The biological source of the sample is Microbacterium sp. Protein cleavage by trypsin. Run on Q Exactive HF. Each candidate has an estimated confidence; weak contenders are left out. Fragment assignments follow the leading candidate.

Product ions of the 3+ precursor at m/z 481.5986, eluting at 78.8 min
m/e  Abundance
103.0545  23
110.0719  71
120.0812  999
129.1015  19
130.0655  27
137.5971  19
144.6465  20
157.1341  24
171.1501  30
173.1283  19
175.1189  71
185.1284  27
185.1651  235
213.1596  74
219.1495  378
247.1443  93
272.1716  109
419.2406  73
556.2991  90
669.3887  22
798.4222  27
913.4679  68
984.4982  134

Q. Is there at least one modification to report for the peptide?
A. No, none to report.

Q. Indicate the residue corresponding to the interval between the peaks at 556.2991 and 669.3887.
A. That is a gap of 113.0896, so it matches leucine or isoleucine (L/I) (residue mass 113.0841).

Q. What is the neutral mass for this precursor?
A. That works out to 1441.774 Da: (m/z − 1.00728) × 3.

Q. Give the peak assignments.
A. 110.07: immonium H, 120.08: immonium F, 157.13: internal LA-28, 175.12: y1, 185.13: internal LA, 185.17: internal VL-28, 213.16: internal VL, 219.15: a2, 247.14: b2, 272.17: y2, 419.24: y3, 556.30: y4, 669.39: y5, 798.42: y6, 984.50: y8

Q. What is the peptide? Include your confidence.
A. FVVLADELHFPR (prob. 0.99)